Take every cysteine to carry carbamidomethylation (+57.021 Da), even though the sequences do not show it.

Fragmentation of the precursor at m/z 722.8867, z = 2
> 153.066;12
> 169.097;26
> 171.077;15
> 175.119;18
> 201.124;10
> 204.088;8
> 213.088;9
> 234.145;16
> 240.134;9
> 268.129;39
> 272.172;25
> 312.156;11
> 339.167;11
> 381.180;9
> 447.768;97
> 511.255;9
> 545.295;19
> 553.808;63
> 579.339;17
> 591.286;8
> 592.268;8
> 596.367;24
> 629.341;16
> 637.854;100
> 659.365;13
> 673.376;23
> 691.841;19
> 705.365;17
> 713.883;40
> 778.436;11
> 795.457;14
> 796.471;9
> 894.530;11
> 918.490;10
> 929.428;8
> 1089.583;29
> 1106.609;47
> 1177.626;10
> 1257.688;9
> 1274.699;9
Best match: [+42.0106]-GAPAPDVAQPARPR (confidence 90%)
Monoisotopic mass: 1443.7583 Da | Mass error: +0.4 ppm | Explained intensity: 83% | Cleavages seen: 9 of 13 | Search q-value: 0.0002 | Measured neutral mass: 1443.759 Da
Peak identities: 175.12: y1, 272.17: y2, 596.37: y5, 795.46: y7, 894.53: y8, 447.77: y8²⁺, 1106.61: y10, 553.81: y10²⁺, 1274.70: y12, 637.85: y12²⁺, 673.38: y13²⁺, 171.08: b2, 268.13: b3, 339.17: b4, 579.34: y5-NH3, 778.44: y7-NH3, 1089.58: y10-NH3, 545.30: y10-NH3²⁺, 629.34: y12-NH3²⁺, 153.07: b2-H2O, 240.13: a3, 713.88: prec-H2O²⁺, 169.10: AP internal, 213.09: PD internal, 312.16: PDV internal, 381.18: PAPD internal, 511.26: PDVAQ internal

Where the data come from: The sample under study is from Bombyx mori. Conditions of this sample: material: whole animal; time: pupa, day 3 post-pupation; stage: pupa. Digestion protease: trypsin. Which instrument and fragmentation? Orbitrap Exploris 480 and HCD.